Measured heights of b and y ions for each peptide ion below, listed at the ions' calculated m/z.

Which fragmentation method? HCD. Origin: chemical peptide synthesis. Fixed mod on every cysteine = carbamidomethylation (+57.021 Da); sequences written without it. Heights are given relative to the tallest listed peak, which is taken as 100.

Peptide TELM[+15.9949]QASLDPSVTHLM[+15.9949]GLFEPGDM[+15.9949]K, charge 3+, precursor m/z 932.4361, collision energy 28
147.11	17	y1
231.10	34	b2
294.15	32	y2
344.18	29	b3
491.22	28	b4
563.25	60	y5
619.28	18	b5
690.31	25	b6
692.29	9	y6
703.83	9	y12(2+)
890.43	11	b8
895.93	100	y16(2+)
953.44	40	y17(2+)
1009.98	30	y18(2+)
1053.50	72	y19(2+)
1089.02	35	y20(2+)
1153.05	20	y21(2+)
1226.56	13	y22(2+)

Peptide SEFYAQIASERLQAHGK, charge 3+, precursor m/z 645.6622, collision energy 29
147.11	3	y1
204.13	7	y2
217.08	56	b2
341.19	5	y3
364.15	18	b3
412.23	5	y4
513.28	10	y9(2+)
548.80	14	y10(2+)
605.34	19	y11(2+)
653.37	2	y6
669.37	30	y12(2+)
704.89	99	y13(2+)
786.42	82	y14(2+)
859.95	100	y15(2+)
866.43	2	b15(2+)
924.47	3	y16(2+)
1025.55	5	y9
1096.59	7	y10
1209.67	3	y11
1337.73	2	y12

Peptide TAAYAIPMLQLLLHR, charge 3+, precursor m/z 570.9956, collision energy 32
173.09	56	b2
175.12	7	y1
244.13	19	b3
312.18	8	y2
326.22	1	y5(2+)
407.19	2	b4
425.26	10	y3
446.79	3	y7(2+)
478.23	4	b5
512.31	3	y8(2+)
538.35	11	y4
560.84	100	y9(2+)
591.31	3	b6
617.38	14	y10(2+)
651.43	14	y5
652.90	6	y11(2+)
688.37	1	b7
734.43	3	y12(2+)
769.95	3	y13(2+)
779.49	15	y6
819.41	1	b8
892.57	13	y7
1023.61	6	y8
1120.67	74	y9
1233.75	2	y10
1304.79	2	y11

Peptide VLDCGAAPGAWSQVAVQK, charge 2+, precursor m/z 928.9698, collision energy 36
147.11	22	y1
213.16	37	b2
275.17	32	y2
328.19	29	b3
374.24	26	y3
445.28	57	y4
544.35	34	y5
616.28	10	b6
672.40	10	y6
687.31	7	b7
759.44	38	y7
912.42	6	b10
945.52	22	y8
1016.55	12	y9
1073.57	11	y10
1170.63	100	y11
1241.66	17	y12
1312.70	6	y13

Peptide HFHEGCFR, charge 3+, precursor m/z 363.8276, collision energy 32
175.12	51	y1
211.60	35	b3(2+)
241.61	6	y3(2+)
276.12	11	b4(2+)
285.13	82	b2
304.63	10	b5(2+)
322.19	49	y2
384.65	1	b6(2+)
403.17	21	y6(2+)
422.19	22	b3
476.71	2	y7(2+)
482.22	33	y3
539.24	100	y4
551.24	1	b4
608.26	3	b5
668.28	61	y5
805.34	2	y6

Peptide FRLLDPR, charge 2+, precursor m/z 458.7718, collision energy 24
175.12	2	y1
272.17	100	y2
304.18	1	b2
417.26	1	b3
530.34	1	b4
613.37	1	y5
645.37	92	b5
742.42	1	b6